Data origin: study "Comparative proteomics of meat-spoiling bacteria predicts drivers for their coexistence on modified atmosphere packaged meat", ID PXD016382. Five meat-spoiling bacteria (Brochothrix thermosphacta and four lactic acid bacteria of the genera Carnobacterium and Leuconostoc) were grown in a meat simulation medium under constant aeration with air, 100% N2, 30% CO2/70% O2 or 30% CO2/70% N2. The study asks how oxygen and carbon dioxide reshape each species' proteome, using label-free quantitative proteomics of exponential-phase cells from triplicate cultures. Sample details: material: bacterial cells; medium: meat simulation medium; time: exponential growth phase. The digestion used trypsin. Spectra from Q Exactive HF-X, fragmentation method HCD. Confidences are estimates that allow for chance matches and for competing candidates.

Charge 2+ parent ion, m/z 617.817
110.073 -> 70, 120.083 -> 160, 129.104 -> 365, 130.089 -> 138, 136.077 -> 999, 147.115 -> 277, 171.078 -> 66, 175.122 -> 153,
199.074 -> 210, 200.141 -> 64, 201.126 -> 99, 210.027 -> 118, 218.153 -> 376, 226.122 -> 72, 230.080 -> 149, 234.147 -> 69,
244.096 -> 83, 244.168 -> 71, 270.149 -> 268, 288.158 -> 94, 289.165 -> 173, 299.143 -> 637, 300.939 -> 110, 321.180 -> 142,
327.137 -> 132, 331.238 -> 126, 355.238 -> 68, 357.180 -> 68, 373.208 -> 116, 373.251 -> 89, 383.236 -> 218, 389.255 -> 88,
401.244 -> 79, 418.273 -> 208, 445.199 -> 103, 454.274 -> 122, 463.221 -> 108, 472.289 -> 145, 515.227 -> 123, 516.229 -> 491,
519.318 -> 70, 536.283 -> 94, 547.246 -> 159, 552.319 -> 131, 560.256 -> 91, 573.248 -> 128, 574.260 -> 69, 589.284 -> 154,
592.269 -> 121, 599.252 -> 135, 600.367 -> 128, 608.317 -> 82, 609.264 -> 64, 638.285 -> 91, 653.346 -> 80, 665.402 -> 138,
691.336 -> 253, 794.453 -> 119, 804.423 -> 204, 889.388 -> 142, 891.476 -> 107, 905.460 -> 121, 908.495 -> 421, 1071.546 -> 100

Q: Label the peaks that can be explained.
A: 129.104 (y1-H2O) | 130.089 (y1-NH3) | 136.077 (imm(Y)) | 147.115 (y1) | 299.143 (a2) | 327.137 (b2) | 357.180 (internal NEL) | 389.255 (y3) | 536.283 (y8++) | 552.319 (y4) | 665.402 (y5) | 794.453 (y6) | 891.476 (y7-NH3) | 908.495 (y7) | 1071.546 (y8)

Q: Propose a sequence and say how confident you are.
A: YYNELYNKK (99%)

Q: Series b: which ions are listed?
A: b2.

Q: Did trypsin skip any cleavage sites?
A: Missed sites: 1, after K8.

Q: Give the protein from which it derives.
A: LysR family transcriptional regulator (KII88_06135, A0AB35G0J4, Leuconostoc gelidum), residues 8 to 16.